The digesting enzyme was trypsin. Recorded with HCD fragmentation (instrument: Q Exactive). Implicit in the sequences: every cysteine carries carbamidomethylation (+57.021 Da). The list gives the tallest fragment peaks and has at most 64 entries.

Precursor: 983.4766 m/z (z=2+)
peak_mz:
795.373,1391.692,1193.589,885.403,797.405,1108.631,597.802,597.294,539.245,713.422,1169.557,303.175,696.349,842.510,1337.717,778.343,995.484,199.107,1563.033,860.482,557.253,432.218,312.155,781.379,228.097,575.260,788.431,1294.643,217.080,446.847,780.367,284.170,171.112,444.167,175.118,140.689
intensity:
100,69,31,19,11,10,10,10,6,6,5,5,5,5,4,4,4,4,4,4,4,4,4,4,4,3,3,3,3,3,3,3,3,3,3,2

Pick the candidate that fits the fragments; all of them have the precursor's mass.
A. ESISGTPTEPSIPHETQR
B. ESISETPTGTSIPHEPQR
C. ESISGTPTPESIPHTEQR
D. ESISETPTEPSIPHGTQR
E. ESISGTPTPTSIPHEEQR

E - ESISGTPTPTSIPHEEQR. Matched b and y ion counts: 9 for A, 3 for B, 10 for C, 3 for D and 12 for E.

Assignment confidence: almost certain
Marked peaks: 175.118 y(1) +R | 303.175 y(2) +Q | 432.218 y(3) +E | 795.373 y(6) +PHE | 995.484 y(8) +SI | 1193.589 y(10) +PT | 597.294 y(10)²⁺ | 1294.643 y(11) +T | 1391.692 y(12) +P | 696.349 y(12)²⁺ | 217.080 b(2) +ES | 575.260 b(6) | 778.343 y(6)-NH3 | 312.155 b(3)-H2O | 557.253 b(6)-H2O | 171.112 internal TP-CO | 199.107 internal TP